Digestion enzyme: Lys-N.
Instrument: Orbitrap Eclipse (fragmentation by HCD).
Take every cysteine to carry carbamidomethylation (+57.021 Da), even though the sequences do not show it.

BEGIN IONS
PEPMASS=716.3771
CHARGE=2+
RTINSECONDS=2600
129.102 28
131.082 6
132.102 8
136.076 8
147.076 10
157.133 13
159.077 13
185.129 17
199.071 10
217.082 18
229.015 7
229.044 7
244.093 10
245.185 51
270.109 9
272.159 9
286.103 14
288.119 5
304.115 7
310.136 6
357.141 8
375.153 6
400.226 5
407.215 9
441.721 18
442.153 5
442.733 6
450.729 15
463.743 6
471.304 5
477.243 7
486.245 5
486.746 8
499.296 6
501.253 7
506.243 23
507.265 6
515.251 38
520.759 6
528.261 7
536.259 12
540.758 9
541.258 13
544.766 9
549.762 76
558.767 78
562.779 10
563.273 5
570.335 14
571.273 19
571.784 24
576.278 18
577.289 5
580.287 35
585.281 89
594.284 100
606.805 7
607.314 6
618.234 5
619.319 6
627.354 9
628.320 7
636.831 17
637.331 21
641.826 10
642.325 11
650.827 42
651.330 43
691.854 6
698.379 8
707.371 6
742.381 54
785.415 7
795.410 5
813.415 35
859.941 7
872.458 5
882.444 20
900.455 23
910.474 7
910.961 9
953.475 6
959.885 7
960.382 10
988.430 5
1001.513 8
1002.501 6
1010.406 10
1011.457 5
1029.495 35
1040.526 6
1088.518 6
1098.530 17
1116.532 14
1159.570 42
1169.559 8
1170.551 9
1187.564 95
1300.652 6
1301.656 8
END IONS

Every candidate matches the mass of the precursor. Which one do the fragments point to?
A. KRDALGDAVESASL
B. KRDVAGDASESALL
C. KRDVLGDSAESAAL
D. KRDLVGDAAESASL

Final answer: B, KRDVAGDASESALL. The matched b and y ions number 7 for A, 19 for B, 5 for C and 8 for D.

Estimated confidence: very high, 99%
Fragment matches:
| m/z | ion |
|---|---|
| 594.284 | b12++ |
| 1187.564 | b12 |
| 585.281 | b12-H2O++ |
| 558.767 | b11++ |
| 549.762 | b11-H2O++ |
| 742.381 | b7 |
| 245.185 | y2 |
| 651.330 | b13++ iso1 |
| 1159.570 | a12 |
| 650.827 | b13++ |
| 515.251 | b10++ |
| 813.415 | b8 |
| 1029.495 | b10 |
| 900.455 | b9 |
| 506.243 | b10-H2O++ |
| 882.444 | b9-H2O |
| 441.721 | b9-H2O++ |
| 217.082 | int(SE) |
| 185.129 | int(AL) |
| 450.729 | b9++ |
| 1116.532 | b11 |
| 286.103 | int(SES-H2O) |
| 570.335 | b5 |
| 157.133 | int(AL-CO) |
| 159.077 | int(AS) |
| 642.325 | b13-H2O++ iso1 |
| 641.826 | b13-H2O++ |
| 199.071 | int(SE-H2O) |
| 244.093 | int(AGD) |
| 272.159 | int(SAL) |
| 627.354 | b6 |
| 407.215 | b8++ |
| 270.109 | int(ASE-H2O) |
| 132.102 | y1 |
| 1169.559 | b12-H2O |
| 1301.656 | b13 iso1 |
| 304.115 | int(SES) |
| 375.153 | int(ASES) |
| 131.082 | int(AS-CO) |
| 1300.652 | b13 |
| 499.296 | b4 |
| 707.371 | precursor-H2O++ |
| 288.119 | int(ASE) |
| 872.458 | a9 |
| 795.410 | b8-H2O |
| 471.304 | a4 |
| 400.226 | b3 |